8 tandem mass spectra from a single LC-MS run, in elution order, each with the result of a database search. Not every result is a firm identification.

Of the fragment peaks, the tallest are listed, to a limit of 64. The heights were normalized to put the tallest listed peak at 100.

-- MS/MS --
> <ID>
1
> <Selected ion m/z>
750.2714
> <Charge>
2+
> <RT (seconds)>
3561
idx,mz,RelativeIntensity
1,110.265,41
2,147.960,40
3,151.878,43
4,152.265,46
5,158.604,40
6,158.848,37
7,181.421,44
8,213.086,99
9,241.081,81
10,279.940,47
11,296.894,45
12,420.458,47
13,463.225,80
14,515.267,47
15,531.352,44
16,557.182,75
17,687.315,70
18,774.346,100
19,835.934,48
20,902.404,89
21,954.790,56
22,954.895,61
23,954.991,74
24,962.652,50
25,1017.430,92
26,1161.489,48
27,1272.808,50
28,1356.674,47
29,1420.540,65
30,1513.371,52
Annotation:
y5	463.225
y7	687.315
y8	774.346
y10	902.404
y11	1017.430
y13	1161.489
b2-H3PO4	241.081
b6-H3PO4	557.182
What it could be:
1. (+42.01)-S(+79.97)ESGDGASSHGGSSR (confidence 0.98)
Modified residues: acetylation on the N-terminus and phosphorylation on S1 | Theoretical neutral mass: 1498.5322 Da | Intensity explained: 36%

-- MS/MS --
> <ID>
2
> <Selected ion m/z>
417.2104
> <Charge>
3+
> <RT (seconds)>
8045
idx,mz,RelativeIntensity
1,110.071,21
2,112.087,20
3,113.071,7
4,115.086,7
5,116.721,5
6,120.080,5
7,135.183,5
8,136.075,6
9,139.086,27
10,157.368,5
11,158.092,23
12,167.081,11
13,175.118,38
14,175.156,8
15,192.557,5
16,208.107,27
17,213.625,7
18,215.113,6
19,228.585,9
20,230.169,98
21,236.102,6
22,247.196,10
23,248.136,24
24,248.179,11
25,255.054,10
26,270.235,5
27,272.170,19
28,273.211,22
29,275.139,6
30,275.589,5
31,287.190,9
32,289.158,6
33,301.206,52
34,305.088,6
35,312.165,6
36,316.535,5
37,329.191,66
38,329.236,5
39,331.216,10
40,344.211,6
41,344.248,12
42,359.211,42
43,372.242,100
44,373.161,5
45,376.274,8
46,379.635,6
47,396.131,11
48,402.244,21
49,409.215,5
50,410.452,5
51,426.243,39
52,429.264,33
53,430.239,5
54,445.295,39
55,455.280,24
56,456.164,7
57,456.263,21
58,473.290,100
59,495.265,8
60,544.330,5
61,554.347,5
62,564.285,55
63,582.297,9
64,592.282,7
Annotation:
y1	175.118
y3	329.191
y4	426.243
y4++	213.625
b1	301.206
b2	372.242
b3	473.290
y1-NH3	158.092
y2-NH3	215.113
y3-NH3	312.165
y4-NH3	409.215
y5-H3PO4	495.265
y5-H3PO4++	248.136
y6-H3PO4	582.297
b3-H2O	455.280
a1	273.211
a2	344.248
a3	445.295
immonium R-NH3	112.087
whole tag	230.169
What it could be:
1. (+229.16)-AATPSS(+79.97)PPGR (confidence 0.95)
Modified residues: a TMT 6/10/11-plex tag on the N-terminus and phosphorylation on S6 | Theoretical neutral mass: 1248.6067 Da | Intensity explained: 58%

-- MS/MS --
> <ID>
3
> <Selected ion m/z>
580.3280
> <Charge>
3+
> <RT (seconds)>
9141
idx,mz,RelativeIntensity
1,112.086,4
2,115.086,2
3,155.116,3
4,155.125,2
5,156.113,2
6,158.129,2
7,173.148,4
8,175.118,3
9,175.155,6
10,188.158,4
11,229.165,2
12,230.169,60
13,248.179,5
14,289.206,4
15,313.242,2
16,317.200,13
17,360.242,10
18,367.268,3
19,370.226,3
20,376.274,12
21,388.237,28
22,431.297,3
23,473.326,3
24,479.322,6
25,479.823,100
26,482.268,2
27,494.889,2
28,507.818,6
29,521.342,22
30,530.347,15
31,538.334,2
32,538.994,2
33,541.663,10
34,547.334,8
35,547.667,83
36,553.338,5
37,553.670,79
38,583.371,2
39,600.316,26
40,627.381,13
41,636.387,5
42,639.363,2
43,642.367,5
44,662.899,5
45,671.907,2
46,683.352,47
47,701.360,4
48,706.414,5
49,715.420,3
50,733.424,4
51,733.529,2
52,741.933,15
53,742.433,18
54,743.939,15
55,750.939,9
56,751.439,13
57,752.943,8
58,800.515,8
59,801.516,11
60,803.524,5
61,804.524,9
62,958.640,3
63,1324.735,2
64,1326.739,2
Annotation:
y1	376.274
y2	733.529
y2++	367.268
y3++	431.297
y4	958.640
y4++	479.823
b1	317.200
b2	388.237
b4	600.316
y5-H3PO4++	521.342
y7-H3PO4++	627.381
y8-H3PO4++	662.899
b2-H2O	370.226
b5-H3PO4	683.352
a1	289.206
a2	360.242
precursor-H3PO4+++	547.667
PQK(+229.16) internal	583.371
whole tag	230.169
What it could be:
1. (+229.16)-SAPDT(+79.97)PQK(+229.16)K(+229.16) (confidence 0.99)
Modified residues: a TMT 6/10/11-plex tag on the N-terminus, phosphorylation on T5, a TMT 6/10/11-plex tag on K8 and a TMT 6/10/11-plex tag on K9 | Theoretical neutral mass: 1737.9635 Da | Intensity explained: 57%

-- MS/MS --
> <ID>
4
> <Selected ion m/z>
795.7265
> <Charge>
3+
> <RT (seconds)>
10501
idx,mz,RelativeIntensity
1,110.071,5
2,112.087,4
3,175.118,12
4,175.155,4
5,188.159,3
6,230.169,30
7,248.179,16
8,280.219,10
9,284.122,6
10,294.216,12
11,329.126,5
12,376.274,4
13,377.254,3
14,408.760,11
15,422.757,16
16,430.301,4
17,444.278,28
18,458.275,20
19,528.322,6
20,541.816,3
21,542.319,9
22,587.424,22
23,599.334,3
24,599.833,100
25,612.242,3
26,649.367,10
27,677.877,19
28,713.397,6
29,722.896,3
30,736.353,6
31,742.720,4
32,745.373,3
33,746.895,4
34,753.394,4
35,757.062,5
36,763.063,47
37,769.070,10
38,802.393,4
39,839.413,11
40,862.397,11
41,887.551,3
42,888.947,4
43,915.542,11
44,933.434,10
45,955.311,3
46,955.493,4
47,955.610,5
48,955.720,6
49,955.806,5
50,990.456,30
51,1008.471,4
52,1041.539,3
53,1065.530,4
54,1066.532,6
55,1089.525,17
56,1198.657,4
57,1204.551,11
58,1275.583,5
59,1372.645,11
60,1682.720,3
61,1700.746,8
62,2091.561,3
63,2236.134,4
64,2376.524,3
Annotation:
y1	175.118
y7	736.353
b1	587.424
b1++	294.216
b3++	422.757
b4	915.542
b4++	458.275
b6++	542.319
b7	1198.657
b7++	599.833
b8++	649.367
b9++	677.877
b10++	713.397
y9-H3PO4	862.397
y10-H3PO4	933.434
y11-H3PO4	990.456
y12-H3PO4	1089.525
y13-H3PO4	1204.551
y14-H3PO4	1275.583
y15-H3PO4	1372.645
y18-H3PO4	1700.746
a4	887.551
precursor-H3PO4+++	763.063
PAD internal	284.122
PC(+57.02)A internal	329.126
PC(+57.02)APAD internal	612.242
immonium R-NH3	112.087
whole tag	230.169
What it could be:
1. (+229.16)-K(+229.16)PC(+57.02)APADVGAGS(+79.97)GTQSTSR (confidence 0.90)
Modified residues: a TMT 6/10/11-plex tag on the N-terminus, a TMT 6/10/11-plex tag on K1, carbamidomethylation on C3 and phosphorylation on S12 | Theoretical neutral mass: 2384.1561 Da | Intensity explained: 69%

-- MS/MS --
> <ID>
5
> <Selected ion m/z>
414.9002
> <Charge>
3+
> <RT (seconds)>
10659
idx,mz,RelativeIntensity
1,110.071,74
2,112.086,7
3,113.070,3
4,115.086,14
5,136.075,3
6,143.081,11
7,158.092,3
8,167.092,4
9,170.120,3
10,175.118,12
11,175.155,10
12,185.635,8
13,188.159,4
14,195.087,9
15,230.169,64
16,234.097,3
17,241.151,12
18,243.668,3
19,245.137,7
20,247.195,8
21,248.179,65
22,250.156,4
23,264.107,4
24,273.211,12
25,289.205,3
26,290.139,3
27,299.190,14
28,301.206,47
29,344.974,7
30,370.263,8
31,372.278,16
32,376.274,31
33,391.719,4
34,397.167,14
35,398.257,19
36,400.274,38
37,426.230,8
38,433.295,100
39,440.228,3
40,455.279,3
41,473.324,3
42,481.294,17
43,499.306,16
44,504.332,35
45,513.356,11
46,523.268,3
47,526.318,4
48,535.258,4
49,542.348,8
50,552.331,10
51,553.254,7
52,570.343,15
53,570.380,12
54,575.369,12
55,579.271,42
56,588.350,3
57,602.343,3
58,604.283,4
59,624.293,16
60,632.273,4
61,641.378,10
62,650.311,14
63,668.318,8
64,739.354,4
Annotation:
y1	376.274
y2	433.295
y3	504.332
y4	575.369
b1	397.167
b4	668.318
b5	739.354
b2-H3PO4	398.257
b3-H3PO4	499.306
b3-H2O	579.271
b4-H3PO4	570.343
b4-H2O	650.311
b5-H3PO4	641.378
whole tag	230.169
What it could be:
1. (+229.16)-S(+79.97)VTAAAGK(+229.16) (confidence 0.99)
Modified residues: a TMT 6/10/11-plex tag on the N-terminus, phosphorylation on S1 and a TMT 6/10/11-plex tag on K8 | Theoretical neutral mass: 1241.6786 Da | Intensity explained: 41%

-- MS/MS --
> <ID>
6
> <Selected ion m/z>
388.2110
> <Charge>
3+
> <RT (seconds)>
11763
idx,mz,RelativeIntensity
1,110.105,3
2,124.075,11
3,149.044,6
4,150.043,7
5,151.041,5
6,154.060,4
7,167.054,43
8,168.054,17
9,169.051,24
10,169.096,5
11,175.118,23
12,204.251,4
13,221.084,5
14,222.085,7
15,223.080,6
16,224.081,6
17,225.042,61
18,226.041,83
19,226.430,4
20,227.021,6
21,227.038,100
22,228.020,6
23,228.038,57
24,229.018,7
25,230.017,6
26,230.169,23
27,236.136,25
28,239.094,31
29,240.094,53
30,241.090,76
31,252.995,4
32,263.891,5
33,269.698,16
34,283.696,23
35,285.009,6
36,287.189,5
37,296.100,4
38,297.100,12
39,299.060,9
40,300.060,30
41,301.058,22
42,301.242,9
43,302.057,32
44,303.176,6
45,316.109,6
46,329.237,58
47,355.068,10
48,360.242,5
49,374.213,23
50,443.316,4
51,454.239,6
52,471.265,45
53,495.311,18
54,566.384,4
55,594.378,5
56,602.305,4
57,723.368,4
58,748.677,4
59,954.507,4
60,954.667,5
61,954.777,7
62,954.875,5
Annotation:
y1	175.118
y2	303.176
y3	374.213
y4	471.265
y4++	236.136
b1	329.237
y4-NH3	454.239
b3-H3PO4	495.311
b4-H3PO4	594.378
a1	301.242
whole tag	230.169
What it could be:
1. (+229.16)-VPS(+79.97)VPAQR (confidence 0.99)
Modified residues: a TMT 6/10/11-plex tag on the N-terminus and phosphorylation on S3 | Theoretical neutral mass: 1161.6110 Da | Intensity explained: 22%

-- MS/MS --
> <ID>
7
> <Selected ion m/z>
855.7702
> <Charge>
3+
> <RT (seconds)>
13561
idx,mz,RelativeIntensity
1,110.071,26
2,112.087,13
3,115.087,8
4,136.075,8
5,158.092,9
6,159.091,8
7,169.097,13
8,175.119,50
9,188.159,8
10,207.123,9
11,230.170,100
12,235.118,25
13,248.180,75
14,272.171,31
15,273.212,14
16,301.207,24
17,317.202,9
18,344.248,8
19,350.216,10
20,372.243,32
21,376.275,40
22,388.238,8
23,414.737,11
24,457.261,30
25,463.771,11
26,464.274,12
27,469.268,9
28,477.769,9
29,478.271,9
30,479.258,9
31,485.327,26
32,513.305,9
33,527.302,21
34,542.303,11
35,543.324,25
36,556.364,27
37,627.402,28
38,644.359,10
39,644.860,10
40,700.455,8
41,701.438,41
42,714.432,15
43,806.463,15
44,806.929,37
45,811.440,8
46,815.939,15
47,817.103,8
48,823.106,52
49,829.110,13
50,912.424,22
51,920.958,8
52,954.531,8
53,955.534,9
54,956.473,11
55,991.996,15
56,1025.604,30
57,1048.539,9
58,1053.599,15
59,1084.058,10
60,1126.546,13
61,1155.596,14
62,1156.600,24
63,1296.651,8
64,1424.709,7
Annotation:
y1	175.119
y5	543.324
y6++	350.216
y7++	414.737
y8++	479.258
b1	301.207
b2	372.243
b3	485.327
b4	556.364
b5	627.402
b6	714.432
y1-NH3	158.092
y7-NH3	811.440
y10-NH3	1126.546
y12-NH3	1296.651
y14-NH3	1424.709
y19-H3PO4++	920.958
y20-H3PO4++	956.473
y21-H3PO4++	991.996
y22-H3PO4++	1048.539
y23-H3PO4++	1084.058
b9-H3PO4	955.534
a1	273.212
a2	344.248
precursor-H3PO4+++	823.106
immonium R-NH3	112.087
whole tag	230.170
What it could be:
1. (+229.16)-AALAASAS(+79.97)TAGAGLGEEERPVTAR (confidence 0.70)
2. (+229.16)-AALAASAST(+79.97)AGAGLGEEERPVTAR (confidence 0.20)
3. (+229.16)-AALAAS(+79.97)ASTAGAGLGEEERPVTAR (confidence 0.05)
The peaks do not settle the modification site.

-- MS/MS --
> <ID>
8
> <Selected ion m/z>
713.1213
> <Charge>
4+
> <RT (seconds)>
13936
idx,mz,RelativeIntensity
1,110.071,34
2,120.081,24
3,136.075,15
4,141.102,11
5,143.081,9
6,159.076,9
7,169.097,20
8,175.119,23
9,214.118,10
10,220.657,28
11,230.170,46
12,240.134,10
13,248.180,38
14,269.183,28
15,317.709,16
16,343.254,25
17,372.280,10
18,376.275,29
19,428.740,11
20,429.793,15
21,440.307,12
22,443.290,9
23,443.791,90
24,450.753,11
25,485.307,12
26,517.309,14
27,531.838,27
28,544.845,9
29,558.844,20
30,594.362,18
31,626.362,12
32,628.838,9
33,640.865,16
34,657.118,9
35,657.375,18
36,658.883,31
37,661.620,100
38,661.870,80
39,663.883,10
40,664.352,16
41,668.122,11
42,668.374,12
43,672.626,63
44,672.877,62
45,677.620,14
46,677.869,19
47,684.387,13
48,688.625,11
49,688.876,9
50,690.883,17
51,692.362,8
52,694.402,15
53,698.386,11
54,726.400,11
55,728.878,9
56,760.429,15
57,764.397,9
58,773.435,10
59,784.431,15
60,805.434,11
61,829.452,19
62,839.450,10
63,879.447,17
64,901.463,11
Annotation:
y1	175.119
b4++	443.791
b5++	517.309
b7++	626.362
b8++	690.883
b9++	726.400
b11++	805.434
y8-H3PO4++	450.753
precursor-H3PO4++++	688.625
immonium F	120.081
whole tag	230.170
precursor-H3PO4++++ isotope	688.876
What it could be:
1. (+229.16)-K(+229.16)ALDM(+15.99)FAEATGLEAS(+79.97)QLRTSR (confidence 0.40)
2. (+229.16)-K(+229.16)ALDM(+15.99)FAEATGLEASQLRTS(+79.97)R (confidence 0.40)
3. (+229.16)-K(+229.16)ALDM(+15.99)FAEATGLEASQLRT(+79.97)SR (confidence 0.20)
The peaks do not settle the modification site.

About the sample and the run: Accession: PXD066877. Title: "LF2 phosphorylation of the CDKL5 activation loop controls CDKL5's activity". Derived from Chlamydomonas reinhardtii. The study asks how the kinase CDKL5 (LF5) is activated by LF2 and how its loss changes cilia in Chlamydomonas. Purified flagella from wild type and lf5 mutant cells, along with CDKL5 mutant and rescued strains, were compared by TMT-labelled proteomics and phosphoproteomics. Each run holds a TMT mix of several strains. Digestion protease: trypsin. How were the ions fragmented? By HCD.